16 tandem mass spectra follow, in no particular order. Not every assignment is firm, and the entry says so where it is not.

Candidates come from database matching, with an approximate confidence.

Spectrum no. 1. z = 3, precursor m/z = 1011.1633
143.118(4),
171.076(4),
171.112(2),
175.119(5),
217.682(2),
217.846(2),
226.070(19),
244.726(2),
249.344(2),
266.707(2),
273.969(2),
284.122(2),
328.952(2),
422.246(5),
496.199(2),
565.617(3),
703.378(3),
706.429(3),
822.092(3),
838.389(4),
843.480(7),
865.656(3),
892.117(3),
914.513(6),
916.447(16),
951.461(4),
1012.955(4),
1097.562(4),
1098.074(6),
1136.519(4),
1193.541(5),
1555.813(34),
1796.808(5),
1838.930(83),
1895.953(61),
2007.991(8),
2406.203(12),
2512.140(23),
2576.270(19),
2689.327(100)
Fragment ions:
ion	m/z
a2	143.12
internal GP(ox)	171.08
b2	171.11
y1	175.12
internal GP(ox)P(ox)	284.12
y7²⁺	422.25
internal P(ox)P(ox)GPD	496.20
y6	706.43
y7	843.48
y8	914.51
y22²⁺	1097.56
y22²⁺ 13C	1098.07
b12	1136.52
b13	1193.54
y15	1555.81
y18	1838.93
y19	1895.95
y24	2406.20
b27-H2O	2512.14
y26	2576.27
y27	2689.33
Interpretation: GLDGP(ox)P(ox)GPDGLQGP(ox)P(ox)GPP(ox)GTSSVAHGFLITR
Reliability: doubtful, 30%
Other candidates: other (leaning, 70%)

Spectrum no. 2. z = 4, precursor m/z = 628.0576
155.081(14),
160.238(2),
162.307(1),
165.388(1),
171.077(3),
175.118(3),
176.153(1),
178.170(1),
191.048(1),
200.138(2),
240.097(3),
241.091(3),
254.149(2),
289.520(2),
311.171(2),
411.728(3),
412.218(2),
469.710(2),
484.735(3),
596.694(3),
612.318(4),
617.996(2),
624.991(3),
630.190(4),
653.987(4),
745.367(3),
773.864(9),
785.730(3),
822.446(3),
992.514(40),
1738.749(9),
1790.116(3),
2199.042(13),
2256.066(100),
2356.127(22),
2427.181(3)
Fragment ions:
ion	m/z
b2	155.08
internal GP(ox)	171.08
y1	175.12
b3	254.15
b4	311.17
y8²⁺	411.73
internal P(ox)P(ox)GK	412.22
y16²⁺	773.86
y8	822.45
y10	992.51
y23	2199.04
y24	2256.07
Interpretation: GPVGPSGP(ox)P(ox)GKDGTSGHP(ox)GPIGP(ox)P(ox)GPR
Reliability: doubtful, 20%
Other candidates: GPVGP(ox)SGPP(ox)GKDGTSGHP(ox)GPIGP(ox)P(ox)GPR (doubtful, 20%); other (tentative, 60%)

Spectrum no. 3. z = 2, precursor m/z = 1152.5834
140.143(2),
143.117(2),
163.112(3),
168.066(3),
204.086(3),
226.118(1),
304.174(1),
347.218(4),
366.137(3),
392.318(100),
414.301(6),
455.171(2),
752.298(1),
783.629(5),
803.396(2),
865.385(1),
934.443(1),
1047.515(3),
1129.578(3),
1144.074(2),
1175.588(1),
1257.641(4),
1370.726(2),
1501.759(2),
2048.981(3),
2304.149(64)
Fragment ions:
ion	m/z
b7	803.40
b8	934.44
b9	1047.52
y10	1129.58
precursor-NH3²⁺	1144.07
b10	1175.59
y11	1257.64
y12	1370.73
y13	1501.76
y18	2048.98
precursor	2304.15
Interpretation: LK(me)SMEAEMIQLQEELAAAER
Reliability: doubtful, 35%
Other candidates: other (leaning, 65%)

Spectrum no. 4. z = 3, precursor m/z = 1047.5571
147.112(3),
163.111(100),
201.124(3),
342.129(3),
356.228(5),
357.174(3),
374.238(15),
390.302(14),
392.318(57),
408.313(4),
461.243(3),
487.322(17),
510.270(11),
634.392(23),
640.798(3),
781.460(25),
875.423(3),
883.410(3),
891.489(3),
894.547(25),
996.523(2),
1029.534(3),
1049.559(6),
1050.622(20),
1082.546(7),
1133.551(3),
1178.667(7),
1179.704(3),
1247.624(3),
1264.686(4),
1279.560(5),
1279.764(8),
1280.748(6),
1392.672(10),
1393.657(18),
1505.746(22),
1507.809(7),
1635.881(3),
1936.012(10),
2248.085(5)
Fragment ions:
ion	m/z
y1	147.11
internal PED	342.13
y3-H2O	356.23
internal IQD	357.17
y3	374.24
y4	487.32
b4	510.27
y5	634.39
y6	781.46
y7	894.55
y8	1050.62
b11	1279.56
y10	1279.76
b12	1392.67
b13	1505.75
y13	1635.88
Interpretation: AKFYPEDVAEELIQDITQK(fo)LFFLQVK
Reliability: tentative, 40%
Other candidates: other (tentative, 60%)

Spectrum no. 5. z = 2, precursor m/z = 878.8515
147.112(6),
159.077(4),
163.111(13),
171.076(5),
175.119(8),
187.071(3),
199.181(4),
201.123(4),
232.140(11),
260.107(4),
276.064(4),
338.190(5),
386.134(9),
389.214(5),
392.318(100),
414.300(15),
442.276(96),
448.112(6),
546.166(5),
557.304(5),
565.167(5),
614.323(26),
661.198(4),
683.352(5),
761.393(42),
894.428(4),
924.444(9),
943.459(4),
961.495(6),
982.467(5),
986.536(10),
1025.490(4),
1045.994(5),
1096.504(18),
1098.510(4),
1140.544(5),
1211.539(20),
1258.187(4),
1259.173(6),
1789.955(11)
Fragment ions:
ion	m/z
y1	175.12
y2	232.14
internal C(cam)D	276.06
b3	386.13
y4	442.28
internal C(cam)DDG	448.11
b4	546.17
y5	557.30
y6	614.32
b5	661.20
y7	761.39
y10	1096.50
y11	1211.54
Interpretation: C(pyrocam)ELC(cam)DDGYFGDPLGR
Reliability: leaning, 70%
Other candidates: other (doubtful, 30%)

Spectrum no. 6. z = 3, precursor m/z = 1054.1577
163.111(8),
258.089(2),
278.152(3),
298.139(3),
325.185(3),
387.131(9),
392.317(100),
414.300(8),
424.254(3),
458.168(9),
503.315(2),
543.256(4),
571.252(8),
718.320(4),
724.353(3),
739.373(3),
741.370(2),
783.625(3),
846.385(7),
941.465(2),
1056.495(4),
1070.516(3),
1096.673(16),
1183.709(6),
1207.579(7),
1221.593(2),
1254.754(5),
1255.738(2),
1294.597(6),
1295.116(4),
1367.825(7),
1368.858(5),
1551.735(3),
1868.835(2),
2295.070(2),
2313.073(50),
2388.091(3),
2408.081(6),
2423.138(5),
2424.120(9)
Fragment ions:
ion	m/z
y2	278.15
b3	298.14
y6	739.37
y8	941.47
y9	1070.52
y10	1207.58
Interpretation: PEALFQPC(cam)FLGM(ox)ESC(cam)GIHETTFNSIMK
Reliability: tentative, 40%
Other candidates: PEALFQP(ox)C(cam)FLGMESC(cam)GIHETTFNSIMK (doubtful, 15%); other (tentative, 45%)

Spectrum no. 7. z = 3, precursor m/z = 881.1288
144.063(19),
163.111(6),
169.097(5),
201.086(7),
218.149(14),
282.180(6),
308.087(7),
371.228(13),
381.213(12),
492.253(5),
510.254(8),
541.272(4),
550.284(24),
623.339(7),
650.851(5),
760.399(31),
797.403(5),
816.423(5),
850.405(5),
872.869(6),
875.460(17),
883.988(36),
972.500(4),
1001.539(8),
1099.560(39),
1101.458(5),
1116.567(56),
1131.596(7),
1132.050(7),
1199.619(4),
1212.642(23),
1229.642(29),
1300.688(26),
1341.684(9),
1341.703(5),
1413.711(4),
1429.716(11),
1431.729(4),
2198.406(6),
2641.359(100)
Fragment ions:
ion	m/z
b2	201.09
y2	218.15
internal LEK	371.23
y3	381.21
y4	510.25
b9²⁺	550.28
y5	623.34
y11²⁺	650.85
y6	760.40
precursor-NH3³⁺	875.46
y8	1001.54
b9	1099.56
y9	1116.57
b10	1212.64
y10	1229.64
y11	1300.69
b11	1341.68
y12	1429.72
precursor	2641.36
Interpretation: EALEKTEK(ac)QLEAIDQLHLEYAK
Reliability: fairly confident, 85%
Other candidates: other (doubtful, 15%)
Matched intensity: 74%

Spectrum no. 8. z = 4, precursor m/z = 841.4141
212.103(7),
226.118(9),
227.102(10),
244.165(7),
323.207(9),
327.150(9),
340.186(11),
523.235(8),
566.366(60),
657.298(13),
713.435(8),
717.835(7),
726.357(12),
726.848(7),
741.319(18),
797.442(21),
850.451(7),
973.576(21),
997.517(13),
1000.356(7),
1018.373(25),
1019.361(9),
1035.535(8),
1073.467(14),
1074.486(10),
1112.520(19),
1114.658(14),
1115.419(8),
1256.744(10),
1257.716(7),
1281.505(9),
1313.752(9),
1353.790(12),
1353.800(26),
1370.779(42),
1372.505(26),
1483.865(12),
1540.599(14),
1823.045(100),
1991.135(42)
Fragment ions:
ion	m/z
internal GGP	212.10
internal PE	227.10
y2	244.17
internal PPK	323.21
internal PEL	340.19
internal PPC(cam)PA	523.24
y5	566.37
y6	713.44
y8	973.58
b8-H2O	1000.36
b8	1018.37
b9	1115.42
y11	1256.74
y12	1313.75
y13	1370.78
b11	1372.51
y14	1483.87
b13	1540.60
y17	1823.05
y19	1991.14
Interpretation: SC(cam)DK(fo)THTC(cam)PPC(cam)PAPELLGGPSVFLFPPKPK
Reliability: doubtful, 30%
Other candidates: (fo)-SC(cam)DKTHTC(cam)PPC(cam)PAPELLGGPSVFLFPPKPK (doubtful, 5%); other (leaning, 65%)

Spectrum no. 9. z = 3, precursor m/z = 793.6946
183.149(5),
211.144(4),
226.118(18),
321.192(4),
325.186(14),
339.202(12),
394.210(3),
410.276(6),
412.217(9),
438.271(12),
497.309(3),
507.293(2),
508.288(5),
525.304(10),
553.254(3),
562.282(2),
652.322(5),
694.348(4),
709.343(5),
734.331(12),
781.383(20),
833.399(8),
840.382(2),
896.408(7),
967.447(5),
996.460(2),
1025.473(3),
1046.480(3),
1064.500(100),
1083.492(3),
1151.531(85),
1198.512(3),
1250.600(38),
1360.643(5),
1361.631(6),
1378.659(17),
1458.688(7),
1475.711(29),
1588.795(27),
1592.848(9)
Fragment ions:
ion	m/z
b5	553.25
y5	562.28
b6	652.32
b7	709.34
y7	734.33
y8	833.40
b8	840.38
y9	996.46
y10	1083.49
y11	1198.51
Interpretation: HQGVMVGMGQK(fo)DSYVGDEAQSK
Reliability: tentative, 40%
Other candidates: other (tentative, 60%)

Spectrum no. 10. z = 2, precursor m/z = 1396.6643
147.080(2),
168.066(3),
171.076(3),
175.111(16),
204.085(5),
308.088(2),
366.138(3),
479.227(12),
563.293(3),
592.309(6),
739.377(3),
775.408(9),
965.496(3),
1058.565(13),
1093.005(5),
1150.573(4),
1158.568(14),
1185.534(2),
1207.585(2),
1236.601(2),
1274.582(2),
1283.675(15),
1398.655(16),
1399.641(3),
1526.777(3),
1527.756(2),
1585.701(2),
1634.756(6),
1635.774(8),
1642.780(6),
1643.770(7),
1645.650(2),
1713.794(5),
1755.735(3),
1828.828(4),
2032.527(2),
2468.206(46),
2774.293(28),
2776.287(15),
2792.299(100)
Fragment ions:
ion	m/z
y4	479.23
b6	563.29
y5	592.31
y6	739.38
b10	965.50
b12	1150.57
y10	1158.57
b13	1207.59
y14	1585.70
b17	1634.76
y15	1642.78
y15 13C	1643.77
y16	1713.79
precursor	2792.30
Interpretation: HTGPGILSMANAGPNTN(deam)GSQFFIC(cam)TAK
Reliability: fairly confident, 85%
Other candidates: other (doubtful, 15%)
Matched intensity: 45%

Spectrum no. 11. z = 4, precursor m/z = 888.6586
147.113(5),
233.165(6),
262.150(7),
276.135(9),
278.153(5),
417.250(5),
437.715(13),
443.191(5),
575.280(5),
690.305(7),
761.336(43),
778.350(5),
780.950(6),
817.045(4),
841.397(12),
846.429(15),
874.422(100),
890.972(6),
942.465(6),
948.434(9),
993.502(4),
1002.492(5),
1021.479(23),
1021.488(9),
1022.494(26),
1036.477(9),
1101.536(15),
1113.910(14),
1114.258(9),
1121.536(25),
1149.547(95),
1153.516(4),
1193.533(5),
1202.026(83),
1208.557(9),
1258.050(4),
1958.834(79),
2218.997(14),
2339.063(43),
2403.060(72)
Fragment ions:
ion	m/z
y1	147.11
internal FQ	276.14
y2	278.15
b7²⁺	437.72
b9²⁺	575.28
b5	690.31
b6	761.34
y7	841.40
a7	846.43
b7	874.42
y8	942.47
a8	993.50
b8	1021.49
y18²⁺	1036.48
b9	1149.55
y20²⁺	1153.52
y21-NH3²⁺	1193.53
y21²⁺	1202.03
y10	1208.56
y17	1958.83
y19	2219.00
y21-CH4SO	2339.06
y21	2403.06
Interpretation: FRC(cam)PEALFQPSFLGM(ox)ESC(cam)GIHETTFN(deam)SIMK
Reliability: leaning, 70%
Other candidates: FRC(cam)PEALFQP(ox)SFLGMESC(cam)GIHETTFN(deam)SIMK (doubtful, 10%); other (doubtful, 20%)

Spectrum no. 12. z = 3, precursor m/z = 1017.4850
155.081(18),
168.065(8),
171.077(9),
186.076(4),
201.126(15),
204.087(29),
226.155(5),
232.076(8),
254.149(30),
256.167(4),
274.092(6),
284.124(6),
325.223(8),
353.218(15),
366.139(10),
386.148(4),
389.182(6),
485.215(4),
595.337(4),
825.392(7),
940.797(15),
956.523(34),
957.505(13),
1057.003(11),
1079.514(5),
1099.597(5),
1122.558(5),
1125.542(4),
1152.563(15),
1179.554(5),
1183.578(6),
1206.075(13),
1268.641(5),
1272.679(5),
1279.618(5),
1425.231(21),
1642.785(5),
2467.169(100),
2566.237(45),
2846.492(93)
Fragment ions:
ion	m/z
b2	232.08
internal PGV	254.15
internal GVV	256.17
internal PGVV	353.22
b4	386.15
b5	485.22
y5	595.34
y7	825.39
y18²⁺	1057.00
y22	2467.17
y23	2566.24
Interpretation: C(cam)APGVVGPAEADIDFDIIRNDN(deam)DTFTVK
Reliability: leaning, 80%
Other candidates: C(cam)APGVVGPAEADIDFDIIRN(deam)DNDTFTVK (doubtful, 5%); other (doubtful, 15%)

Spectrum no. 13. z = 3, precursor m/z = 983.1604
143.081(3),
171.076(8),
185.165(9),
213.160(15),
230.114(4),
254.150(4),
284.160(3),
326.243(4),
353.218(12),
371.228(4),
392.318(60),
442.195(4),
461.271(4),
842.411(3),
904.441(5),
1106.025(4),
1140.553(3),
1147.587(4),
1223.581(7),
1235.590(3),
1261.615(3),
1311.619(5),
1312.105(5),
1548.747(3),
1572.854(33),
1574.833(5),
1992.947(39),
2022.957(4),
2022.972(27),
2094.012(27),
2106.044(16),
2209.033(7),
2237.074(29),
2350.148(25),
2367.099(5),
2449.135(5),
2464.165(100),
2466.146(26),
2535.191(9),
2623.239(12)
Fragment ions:
ion	m/z
a2	185.17
b2	213.16
b3	326.24
internal PSADA	442.20
y4	461.27
y22-H2O²⁺	1223.58
b23-NH3²⁺	1235.59
y10	1261.62
y24²⁺	1311.62
y13	1548.75
y17	2022.97
y18	2094.01
y19	2209.03
y21	2367.10
y22	2464.17
y23	2535.19
Interpretation: VIISAPSADAPMFVMGVNHEK(me)YDNSLK
Reliability: tentative, 55%
Other candidates: VIISAPSADAPMFVMGVNHE(me)KYDNSLK (doubtful, 15%); VIISAPSADAPMFVMGVNHEKYD(me)NSLK (doubtful, 15%); other (doubtful, 15%)

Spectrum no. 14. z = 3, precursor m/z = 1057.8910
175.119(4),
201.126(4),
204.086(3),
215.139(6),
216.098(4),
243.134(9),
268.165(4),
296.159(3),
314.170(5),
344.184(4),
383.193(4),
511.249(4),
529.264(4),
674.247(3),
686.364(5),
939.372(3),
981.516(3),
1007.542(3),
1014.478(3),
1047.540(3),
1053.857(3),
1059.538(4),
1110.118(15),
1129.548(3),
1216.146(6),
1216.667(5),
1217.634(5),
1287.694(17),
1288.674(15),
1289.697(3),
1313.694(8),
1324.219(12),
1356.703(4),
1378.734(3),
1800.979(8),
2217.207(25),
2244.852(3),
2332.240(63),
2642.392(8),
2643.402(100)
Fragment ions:
ion	m/z
a2	215.14
internal SQ	216.10
b2	243.13
b3-H2O	296.16
b3	314.17
b4-H2O	383.19
b5-H2O	511.25
b5	529.26
y11	1287.69
y25-NH3²⁺	1313.69
y17	1800.98
y21	2217.21
y22	2332.24
y25	2643.40
Interpretation: ELASQPDVDGFLVGGASLKPEFVDIINAK(me)Q
Reliability: doubtful, 15%
Other candidates: ELASQPDVDGFLVGGASLKPE(me)FVDIINAKQ (doubtful, 10%); ELASQPDVDGFLVGGASLKPEFVD(me)IINAKQ (doubtful, 10%); other (leaning, 65%)

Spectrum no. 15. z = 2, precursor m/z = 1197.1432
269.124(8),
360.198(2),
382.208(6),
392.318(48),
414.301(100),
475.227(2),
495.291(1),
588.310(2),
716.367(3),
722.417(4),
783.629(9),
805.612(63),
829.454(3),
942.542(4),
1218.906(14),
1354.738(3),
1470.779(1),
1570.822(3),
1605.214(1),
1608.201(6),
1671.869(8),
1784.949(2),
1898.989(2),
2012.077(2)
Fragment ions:
ion	m/z
b2	269.12
y3	360.20
b3	382.21
y4	475.23
b4	495.29
y5	588.31
y6	716.37
b6	722.42
y7	829.45
y8	942.54
y12	1354.74
y14	1570.82
y15	1671.87
y16	1784.95
y17	1898.99
y18	2012.08
Interpretation: (+26)-NQILNLTTDNANILLQIDNAR
Reliability: fairly confident, 85%
Other candidates: other (doubtful, 15%)
Matched intensity: 19% | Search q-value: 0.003

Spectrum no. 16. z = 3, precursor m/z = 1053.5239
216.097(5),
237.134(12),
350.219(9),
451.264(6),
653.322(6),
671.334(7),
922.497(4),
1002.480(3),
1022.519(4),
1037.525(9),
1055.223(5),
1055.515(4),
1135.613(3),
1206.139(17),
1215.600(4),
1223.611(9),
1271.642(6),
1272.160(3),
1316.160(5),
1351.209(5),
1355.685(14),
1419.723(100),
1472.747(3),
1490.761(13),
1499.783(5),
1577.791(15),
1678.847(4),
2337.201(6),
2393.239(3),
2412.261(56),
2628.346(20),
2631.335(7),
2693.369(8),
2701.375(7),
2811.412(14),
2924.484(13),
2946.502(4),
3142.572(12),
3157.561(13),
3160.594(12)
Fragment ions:
ion	m/z
b2	216.10
y9	1022.52
y10	1135.61
y22²⁺	1206.14
y23²⁺	1271.64
y22-H2O	2393.24
y26-NH3	2811.41
Interpretation: NTDQASMPDNTAAQK(me)VSHLLGINVTDFTR
Reliability: doubtful, 25%
Other candidates: NTDQASMPD(me)NTAAQKVSHLLGINVTDFTR (doubtful, 5%); other (leaning, 70%)

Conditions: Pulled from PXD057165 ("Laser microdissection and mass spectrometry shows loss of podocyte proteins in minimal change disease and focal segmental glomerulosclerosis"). The biological material was derived from Homo sapiens. The digestion used trypsin. Instrument of acquisition: Q Exactive.